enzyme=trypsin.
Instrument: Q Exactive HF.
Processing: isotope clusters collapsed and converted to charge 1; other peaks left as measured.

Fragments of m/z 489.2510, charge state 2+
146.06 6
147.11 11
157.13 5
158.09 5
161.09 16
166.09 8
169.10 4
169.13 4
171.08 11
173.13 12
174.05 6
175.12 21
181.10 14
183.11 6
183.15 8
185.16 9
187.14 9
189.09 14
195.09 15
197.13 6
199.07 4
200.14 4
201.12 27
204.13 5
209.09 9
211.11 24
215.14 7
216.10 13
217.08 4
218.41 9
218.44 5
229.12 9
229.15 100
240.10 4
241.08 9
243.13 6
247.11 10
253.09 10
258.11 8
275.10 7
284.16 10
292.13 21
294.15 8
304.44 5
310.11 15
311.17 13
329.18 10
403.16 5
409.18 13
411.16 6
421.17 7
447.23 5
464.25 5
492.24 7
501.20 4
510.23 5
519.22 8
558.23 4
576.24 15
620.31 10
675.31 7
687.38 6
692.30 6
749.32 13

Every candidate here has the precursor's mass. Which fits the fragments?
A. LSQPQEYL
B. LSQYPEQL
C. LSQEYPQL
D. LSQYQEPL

Best fit: D
Ion matches (b and y): 2 for A, 3 for B, 2 for C and 5 for D.

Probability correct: 98%
Assigned peaks: 229.15: y2 +PL, 201.12: b2 +LS, 329.18: b3 +Q, 492.24: b4 +Y, 620.31: b5 +Q, 183.11: b2-H2O, 311.17: b3-H2O, 173.13: a2, 464.25: a4, 403.16: internal YQE-H2O, 421.17: internal YQE